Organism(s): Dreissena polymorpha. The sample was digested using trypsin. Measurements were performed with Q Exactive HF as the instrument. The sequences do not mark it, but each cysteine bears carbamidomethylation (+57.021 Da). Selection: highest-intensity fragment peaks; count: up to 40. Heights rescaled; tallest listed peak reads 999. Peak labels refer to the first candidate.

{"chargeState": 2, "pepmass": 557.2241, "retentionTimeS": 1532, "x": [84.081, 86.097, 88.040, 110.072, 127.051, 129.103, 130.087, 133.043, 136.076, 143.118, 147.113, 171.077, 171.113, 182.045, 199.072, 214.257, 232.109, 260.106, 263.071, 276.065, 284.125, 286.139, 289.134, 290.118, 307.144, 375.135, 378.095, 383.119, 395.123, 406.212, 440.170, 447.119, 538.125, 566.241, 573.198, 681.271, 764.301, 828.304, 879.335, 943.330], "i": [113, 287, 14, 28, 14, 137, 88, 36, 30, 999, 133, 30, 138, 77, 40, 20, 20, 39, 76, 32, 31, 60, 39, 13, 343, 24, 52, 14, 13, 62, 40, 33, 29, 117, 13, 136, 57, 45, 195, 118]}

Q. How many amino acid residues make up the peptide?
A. Peptide length = 9 residues.

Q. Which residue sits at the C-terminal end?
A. The residue is lysine (K).

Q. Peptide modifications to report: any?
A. Yes - oxidation on M4.

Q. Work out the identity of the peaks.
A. 147.113 [y(1) +K], 307.144 [y(2) +C], 406.212 [y(3) +V], 566.241 [y(4) +C], 681.271 [y(5) +D], 828.304 [y(6) +M[Oxidation]], 943.330 [y(7) +D], 171.113 [b(2) +GI], 286.139 [b(3) +D], 129.103 [y(1)-H2O], 130.087 [y(1)-NH3], 289.134 [y(2)-H2O], 290.118 [y(2)-NH3], 764.301 [y(6)-CH4SO], 879.335 [y(7)-CH4SO], 143.118 [a(2)], 232.109 [int(CV-CO)], 260.106 [int(CV)], 263.071 [int(DM[Oxidation])], 276.065 [int(DC)], 375.135 [int(DCV)], 378.095 [int(DM[Oxidation]D)], 538.125 [int(DM[Oxidation]DC)], 84.081 [imm K-NH3], 86.097 [imm L/I], 88.040 [imm D], 133.043 [imm C(cam)]

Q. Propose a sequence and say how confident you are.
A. GIDM[Oxidation]DCVCK
Assignment confidence: 99%

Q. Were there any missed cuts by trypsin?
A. The peptide contains none.

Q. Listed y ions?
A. y1, y2, y3, y4, y5, y6 and y7.

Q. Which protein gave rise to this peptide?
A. Uncharacterized protein (DPMN_031324, A0A9D4RH80), residues 2152 to 2160.